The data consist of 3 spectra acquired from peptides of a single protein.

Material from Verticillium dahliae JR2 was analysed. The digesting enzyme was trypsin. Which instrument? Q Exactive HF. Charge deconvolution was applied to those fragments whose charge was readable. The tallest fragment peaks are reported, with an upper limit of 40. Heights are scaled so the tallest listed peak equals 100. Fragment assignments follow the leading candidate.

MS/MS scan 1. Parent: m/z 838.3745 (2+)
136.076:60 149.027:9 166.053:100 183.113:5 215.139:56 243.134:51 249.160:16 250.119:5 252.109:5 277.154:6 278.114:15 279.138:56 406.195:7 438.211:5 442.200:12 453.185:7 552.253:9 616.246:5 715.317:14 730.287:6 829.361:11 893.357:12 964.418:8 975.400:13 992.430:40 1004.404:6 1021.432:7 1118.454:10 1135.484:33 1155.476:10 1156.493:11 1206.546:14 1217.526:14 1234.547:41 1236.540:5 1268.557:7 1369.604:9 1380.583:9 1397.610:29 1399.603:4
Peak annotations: y(1) +M[+15.9949] at 166.053, y(2) +I at 279.138, y(3) +Y at 442.200, y(9) at 1156.493, b(2) +LE at 243.134, b(3) +Y at 406.195, b(8) at 1021.432, b(9) +N at 1135.484, b(10) +V at 1234.547, b(11) +Y at 1397.610, b(8)-NH3 at 1004.404, b(9)-NH3 at 1118.454, b(10)-NH3 at 1217.526, b(11)-NH3 at 1380.583, a(2) at 215.139, a(10) at 1206.546, p-H2O++ at 829.361, int YI-CO at 249.160, int YN-CO at 250.119, int HN at 252.109, int YI at 277.154, int YN at 278.114, int SHNV at 438.211, int NSHN at 453.185, imm. Y at 136.076
Call: LEYNYNSHNVYIM[+15.9949] (prob. 99%)

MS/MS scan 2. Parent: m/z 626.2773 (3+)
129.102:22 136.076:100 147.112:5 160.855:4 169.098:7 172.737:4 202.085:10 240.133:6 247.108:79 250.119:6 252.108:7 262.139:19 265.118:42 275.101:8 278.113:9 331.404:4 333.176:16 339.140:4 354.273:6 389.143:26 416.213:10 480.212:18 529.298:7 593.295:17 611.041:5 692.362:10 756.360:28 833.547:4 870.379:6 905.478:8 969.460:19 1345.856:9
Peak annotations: y(1) +K at 147.112, y(2) +D at 262.139, y(3) +A at 333.176, y(4) +M[+15.9949] at 480.212, y(5) +I at 593.295, y(6) +Y at 756.360, y(8) +NV at 969.460, y(1)-H2O at 129.102, y(4)-CH4SO at 416.213, y(5)-CH4SO at 529.298, y(6)-CH4SO at 692.362, b(2)-H2O at 275.101, b(3)-H2O at 389.143, a(2) at 265.118, int YN-CO at 250.119, int HN at 252.108, int YN at 278.113, int NSH at 339.140, imm. Y at 136.076
Call: EYNYNSHNVYIM[+15.9949]ADK (prob. 99%)

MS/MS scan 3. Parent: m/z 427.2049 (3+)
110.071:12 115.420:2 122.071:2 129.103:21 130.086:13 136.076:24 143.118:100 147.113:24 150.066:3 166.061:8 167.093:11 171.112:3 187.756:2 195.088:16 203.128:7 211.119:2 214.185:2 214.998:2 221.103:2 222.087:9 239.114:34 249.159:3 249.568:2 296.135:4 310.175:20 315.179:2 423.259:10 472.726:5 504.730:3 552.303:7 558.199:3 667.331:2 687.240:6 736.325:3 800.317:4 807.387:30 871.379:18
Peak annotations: y(1) +K at 147.113, y(2) +Y at 310.175, y(3) +L at 423.259, y(4) +E at 552.303, y(5) +D at 667.331, y(7) +GM[+15.9949] at 871.379, y(8)++ +H at 504.730, b(2) +GI at 171.112, y(1)-H2O at 129.103, y(1)-NH3 at 130.086, y(7)-CH4SO at 807.387, y(8)-CH4SO++ at 472.726, a(2) at 143.118, int HG-CO at 167.093, int HG at 195.088, int TH-CO at 211.119, int TH-H2O at 221.103, int TH at 239.114, int THG at 296.135, imm. H at 110.071, imm. Y at 136.076
Call: GITHGM[+15.9949]DELYK (prob. 99%)

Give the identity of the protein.
Green fluorescent protein (GFP, P42212, Aequorea victoria).

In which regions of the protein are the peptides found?
LEYNYNSHNVYIM (141-153), EYNYNSHNVYIMADK (142-156), GITHGMDELYK (228-238).

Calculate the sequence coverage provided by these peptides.
11% (27 of 238 residues).